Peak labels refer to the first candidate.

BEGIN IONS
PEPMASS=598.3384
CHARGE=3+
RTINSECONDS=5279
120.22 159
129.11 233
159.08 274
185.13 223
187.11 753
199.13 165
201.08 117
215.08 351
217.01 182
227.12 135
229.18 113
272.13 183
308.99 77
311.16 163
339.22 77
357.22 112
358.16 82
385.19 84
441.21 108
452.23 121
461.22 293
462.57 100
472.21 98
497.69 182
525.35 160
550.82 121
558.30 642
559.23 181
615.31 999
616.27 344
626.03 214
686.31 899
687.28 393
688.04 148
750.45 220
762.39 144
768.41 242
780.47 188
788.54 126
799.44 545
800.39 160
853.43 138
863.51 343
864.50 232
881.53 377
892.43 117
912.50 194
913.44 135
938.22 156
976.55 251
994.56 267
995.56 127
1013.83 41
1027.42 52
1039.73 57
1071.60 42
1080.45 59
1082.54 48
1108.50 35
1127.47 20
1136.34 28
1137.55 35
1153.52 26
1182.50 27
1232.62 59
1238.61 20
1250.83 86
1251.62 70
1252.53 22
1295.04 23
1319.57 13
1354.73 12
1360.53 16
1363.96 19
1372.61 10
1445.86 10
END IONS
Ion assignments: y7 = 615.31 | y8 = 686.31 | a2 = 187.11 | y6 = 558.30 | y9 = 799.44 | y8 isotope = 687.28 | b10 = 881.53 | b2 = 215.08 | y7 isotope = 616.27 | b10-H2O = 863.51 | y5 = 461.22 | b11 = 994.56 | b11-H2O = 976.55 | b9 = 768.41 | y1-H2O = 129.11 | b10-H2O isotope = 864.50 | b9-H2O = 750.45 | y14^2 = 626.03 | y10 = 912.50 | b3 = 272.13 | b11^2 = 497.69 | y6 isotope = 559.23 | y9 isotope = 800.39 | b6-H2O = 525.35 | y10 isotope = 913.44 | b11 isotope = 995.56 | a4 = 357.22 | b10^2 = 441.21 | y14 = 1250.83 | b4 = 385.19 | y12 = 1082.54 | y13 = 1153.52
Top candidate: TLGLGTPAGILLAGPPGCGK (confidence 99%)
Molecular formula: C80H137N21O23S | Precursor mass error: +0.9 ppm | Matched intensity: 71% | Bonds covered: 13 of 19 | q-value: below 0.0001 | Source protein: Nuclear valosin-containing protein-like (Nvl, Q9DBY8) | Residues: 608-627 | Protein's organism: Mus musculus | Neutral mass: 1791.993 Da | Order taken from the database: T1-L2, G5-T6, P16-K20

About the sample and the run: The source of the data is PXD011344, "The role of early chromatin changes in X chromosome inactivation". Sample origin: Mus musculus. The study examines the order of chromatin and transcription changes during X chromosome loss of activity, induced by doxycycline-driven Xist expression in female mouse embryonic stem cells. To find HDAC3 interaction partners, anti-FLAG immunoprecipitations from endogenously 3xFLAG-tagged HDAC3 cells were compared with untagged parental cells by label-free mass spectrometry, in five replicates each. Recorded for this sample: strain: TX1072 female embryonic stem cell line or derived clone; material: embryonic stem cell nuclear extract; extract: anti-FLAG immunoprecipitation, on-bead digest. Cleavage enzyme: trypsin. Tandem mass spectra were obtained on Orbitrap Fusion by means of HCD fragmentation. Expect fragment mass errors of up to 0.5 m/z.